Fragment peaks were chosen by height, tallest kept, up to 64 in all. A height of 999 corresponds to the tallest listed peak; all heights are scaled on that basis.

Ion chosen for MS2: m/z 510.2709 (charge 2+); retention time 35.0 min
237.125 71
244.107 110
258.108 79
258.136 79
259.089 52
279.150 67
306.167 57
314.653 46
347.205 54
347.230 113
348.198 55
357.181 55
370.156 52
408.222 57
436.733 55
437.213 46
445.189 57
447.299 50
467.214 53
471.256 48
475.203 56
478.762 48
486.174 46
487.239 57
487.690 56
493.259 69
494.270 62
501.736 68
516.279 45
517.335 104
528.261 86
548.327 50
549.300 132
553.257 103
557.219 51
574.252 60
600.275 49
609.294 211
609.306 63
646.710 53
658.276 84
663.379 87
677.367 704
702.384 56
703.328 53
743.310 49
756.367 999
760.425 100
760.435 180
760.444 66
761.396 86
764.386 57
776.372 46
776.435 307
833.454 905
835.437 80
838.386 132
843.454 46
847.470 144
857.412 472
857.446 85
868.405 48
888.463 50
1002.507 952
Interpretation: WGVC[Carbamidomethyl]AVSLK
Estimated probability: 99%
Mods: carbamidomethylation on C4
Chemical formula: C46H74N12O12S
Monoisotopic mass: 1018.5270 Da
Matched intensity: 28%
From protein: D-mannonate oxidoreductase (CCNA_01554, A0A0H3C9R1)
Organism: Caulobacter vibrioides
Precursor neutral mass: 1018.527 Da
Order not fixed by the main ion series: S7-K9
Peak annotations: b2+ at 244.11, y3+ at 347.23, y8-H2O++ at 408.22, y5+ at 517.34, b5+ at 574.25, y6+ at 677.37, y7+ at 776.44, y8+ at 833.45
Apparently also in the isolation window: TASPLLFDR/2 at m/z 510.28, with y3+ at 437.21, y5+ at 663.38, y6+ at 760.44, y7+ at 847.47

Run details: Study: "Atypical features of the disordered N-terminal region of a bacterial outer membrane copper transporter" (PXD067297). The sample originates from Caulobacter vibrioides NA1000. The sample: strain: NA1000; medium: PYE. Digestion enzyme: trypsin. The instrument was timsTOF Pro.